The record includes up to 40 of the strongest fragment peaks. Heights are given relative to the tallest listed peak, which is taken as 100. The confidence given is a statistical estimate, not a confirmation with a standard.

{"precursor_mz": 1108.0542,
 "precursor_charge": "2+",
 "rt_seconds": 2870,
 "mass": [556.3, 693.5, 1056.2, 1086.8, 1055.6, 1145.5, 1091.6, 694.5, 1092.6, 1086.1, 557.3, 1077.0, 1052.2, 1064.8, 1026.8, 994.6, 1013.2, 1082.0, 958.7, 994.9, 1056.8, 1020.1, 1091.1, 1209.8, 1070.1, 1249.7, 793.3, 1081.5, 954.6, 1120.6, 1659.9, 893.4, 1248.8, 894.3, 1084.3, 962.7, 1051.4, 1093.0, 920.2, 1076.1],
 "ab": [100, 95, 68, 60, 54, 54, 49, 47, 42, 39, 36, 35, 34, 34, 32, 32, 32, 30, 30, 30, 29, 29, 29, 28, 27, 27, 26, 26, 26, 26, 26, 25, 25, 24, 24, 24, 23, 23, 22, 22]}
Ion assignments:
556.3	y5
693.5	y6 +H
893.4	y8 +TV
1120.6	y10 +NL
1248.8	y11 +Q
920.2	y17²⁺
1209.8	b11
1659.9	b15
557.3	y5 M+1
694.5	y6 M+1
Proposed sequence: TFQGAETTMQNLTVHPNIGR
Assignment confidence: 0.90
Not ruled out: nothing close
Share of listed intensity explained: 30% | Backbone bonds with an ion: 7 of 19 | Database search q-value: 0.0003 | Neutral mass: 2214.094 Da

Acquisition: The material is from Arabidopsis thaliana. The protease here was trypsin. These are CID spectra acquired on Orbitrap Fusion. Fragment tolerance: 0.5 m/z.